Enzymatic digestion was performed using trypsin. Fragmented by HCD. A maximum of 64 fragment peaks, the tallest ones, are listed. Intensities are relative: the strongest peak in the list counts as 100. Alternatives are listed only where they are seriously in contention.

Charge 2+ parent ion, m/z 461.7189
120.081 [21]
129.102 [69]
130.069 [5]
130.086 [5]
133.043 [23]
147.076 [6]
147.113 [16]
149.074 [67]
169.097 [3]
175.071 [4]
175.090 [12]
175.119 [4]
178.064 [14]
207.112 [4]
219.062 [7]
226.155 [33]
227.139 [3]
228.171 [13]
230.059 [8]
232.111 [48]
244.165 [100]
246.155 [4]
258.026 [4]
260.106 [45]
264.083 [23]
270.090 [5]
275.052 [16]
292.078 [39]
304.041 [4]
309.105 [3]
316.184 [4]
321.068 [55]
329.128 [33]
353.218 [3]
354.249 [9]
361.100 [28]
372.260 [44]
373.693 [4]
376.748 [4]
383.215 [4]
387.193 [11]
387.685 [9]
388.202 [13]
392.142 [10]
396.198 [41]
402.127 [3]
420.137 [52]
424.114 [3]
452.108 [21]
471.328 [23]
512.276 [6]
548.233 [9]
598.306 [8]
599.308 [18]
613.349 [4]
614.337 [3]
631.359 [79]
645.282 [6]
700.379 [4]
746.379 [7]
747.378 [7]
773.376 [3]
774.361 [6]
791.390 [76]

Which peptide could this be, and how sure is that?
MC(+57.02)C(+57.02)VKPK, near certain, 99%

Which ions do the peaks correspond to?
147.113 y1 +K
244.165 y2 +P
372.260 y3 +K
471.328 y4 +V
631.359 y5 +C(+57.02)
316.184 y5++
791.390 y6 +C(+57.02)
396.198 y6++
292.078 b2 +MC(+57.02)
452.108 b3 +C(+57.02)
129.102 y1-H2O
130.086 y1-NH3
226.155 y2-H2O
227.139 y2-NH3
354.249 y3-H2O
614.337 y5-NH3
774.361 y6-NH3
387.685 y6-NH3++
264.083 a2
424.114 a3
228.171 internal VK
232.111 internal C(+57.02)V-CO
260.106 internal C(+57.02)V
321.068 internal C(+57.02)C(+57.02)
388.202 internal C(+57.02)VK
420.137 internal C(+57.02)C(+57.02)V
548.233 internal C(+57.02)C(+57.02)VK
133.043 immonium C(cam)